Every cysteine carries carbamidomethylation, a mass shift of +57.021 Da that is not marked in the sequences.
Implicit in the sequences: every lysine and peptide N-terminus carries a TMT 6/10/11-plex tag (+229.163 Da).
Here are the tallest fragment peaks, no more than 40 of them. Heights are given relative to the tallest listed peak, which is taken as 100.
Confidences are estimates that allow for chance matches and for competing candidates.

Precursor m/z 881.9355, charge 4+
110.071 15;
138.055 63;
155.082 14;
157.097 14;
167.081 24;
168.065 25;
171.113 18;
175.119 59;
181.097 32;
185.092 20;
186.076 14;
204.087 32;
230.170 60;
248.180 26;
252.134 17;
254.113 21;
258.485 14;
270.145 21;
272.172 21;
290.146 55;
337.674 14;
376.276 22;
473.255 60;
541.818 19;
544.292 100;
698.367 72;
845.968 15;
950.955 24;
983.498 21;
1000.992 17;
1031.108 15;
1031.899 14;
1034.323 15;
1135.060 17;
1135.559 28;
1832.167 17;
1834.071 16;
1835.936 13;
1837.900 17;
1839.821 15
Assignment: QDAPGPTSPSSPTAVASTQSAEWNKYDDR selected as M+3
Confidence: 45%
Alternative assignments: QDAPGPTSPSSPTAVASTQSAEWN[+0.9840]KYDDR selected as M+2 (10%); something else (45%)
Assignments, taking the likeliest candidate:
110.071 15 <n/a>;
138.055 63 <n/a>;
155.082 14 <n/a>;
157.097 14 <n/a>;
167.081 24 <n/a>;
168.065 25 <n/a>;
171.113 18 <n/a>;
175.119 59 <y1>;
181.097 32 <n/a>;
185.092 20 <n/a>;
186.076 14 <n/a>;
204.087 32 <n/a>;
230.170 60 <whole tag>;
248.180 26 <n/a>;
252.134 17 <internal PGP>;
254.113 21 <n/a>;
258.485 14 <n/a>;
270.145 21 <internal PTA>;
272.172 21 <n/a>;
290.146 55 <y2>;
337.674 14 <n/a>;
376.276 22 <n/a>;
473.255 60 <b2>;
541.818 19 <n/a>;
544.292 100 <b3>;
698.367 72 <b5>;
845.968 15 <n/a>;
950.955 24 <n/a>;
983.498 21 <b8>;
1000.992 17 <n/a>;
1031.108 15 <n/a>;
1031.899 14 <n/a>;
1034.323 15 <n/a>;
1135.060 17 <n/a>;
1135.559 28 <n/a>;
1832.167 17 <n/a>;
1834.071 16 <n/a>;
1835.936 13 <n/a>;
1837.900 17 <n/a>;
1839.821 15 <n/a>

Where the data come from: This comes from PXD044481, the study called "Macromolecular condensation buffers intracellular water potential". The sample comes from Mus musculus. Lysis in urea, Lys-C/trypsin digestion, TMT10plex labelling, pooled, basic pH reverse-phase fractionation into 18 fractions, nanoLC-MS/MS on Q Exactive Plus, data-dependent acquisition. Proteins were cut into peptides with trypsin. The fragmentation method was HCD.